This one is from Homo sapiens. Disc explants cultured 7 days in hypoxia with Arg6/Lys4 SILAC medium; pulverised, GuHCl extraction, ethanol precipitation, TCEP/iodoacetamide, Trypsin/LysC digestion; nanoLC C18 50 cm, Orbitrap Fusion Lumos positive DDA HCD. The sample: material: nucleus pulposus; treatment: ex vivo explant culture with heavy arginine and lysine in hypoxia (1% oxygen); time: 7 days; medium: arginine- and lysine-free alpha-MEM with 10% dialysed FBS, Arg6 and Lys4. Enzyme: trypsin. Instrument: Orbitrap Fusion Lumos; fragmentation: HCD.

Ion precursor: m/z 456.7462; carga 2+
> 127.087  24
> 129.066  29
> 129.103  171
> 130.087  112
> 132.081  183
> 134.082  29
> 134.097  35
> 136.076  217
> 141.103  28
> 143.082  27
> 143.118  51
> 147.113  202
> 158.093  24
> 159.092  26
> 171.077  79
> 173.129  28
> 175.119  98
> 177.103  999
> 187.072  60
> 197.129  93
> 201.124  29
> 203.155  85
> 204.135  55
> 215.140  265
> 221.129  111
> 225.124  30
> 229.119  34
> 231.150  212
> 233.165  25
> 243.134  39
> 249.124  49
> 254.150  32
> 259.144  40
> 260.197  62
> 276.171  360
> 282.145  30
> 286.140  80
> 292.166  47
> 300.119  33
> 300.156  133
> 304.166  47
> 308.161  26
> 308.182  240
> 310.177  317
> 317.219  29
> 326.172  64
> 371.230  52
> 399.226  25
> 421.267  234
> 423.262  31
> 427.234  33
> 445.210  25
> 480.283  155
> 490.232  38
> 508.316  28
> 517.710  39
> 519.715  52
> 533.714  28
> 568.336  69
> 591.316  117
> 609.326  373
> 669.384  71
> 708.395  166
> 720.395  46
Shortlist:
1. (+57.02)-FVEGIYK	65%
2. (+57.02)-FVEGLYK	25%
I/L variants: identical fragment masses.
Fragment ions, taking the likeliest candidate: 129.103: y1-H2O; 130.087: y1-NH3; 136.076: imm. Y; 147.113: y1; 177.103: a1; 187.072: internal EG; 201.124: internal VE-CO; 229.119: internal VE; 276.171: a2; 282.145: internal EGI-H2O; 286.140: internal VEG; 292.166: y2-H2O; 300.156: internal EGI; 304.166: b2; 310.177: y2; 399.226: internal VEGI; 423.262: y3; 480.283: y4; 490.232: b4; 591.316: y5-H2O; 609.326: y5; 708.395: y6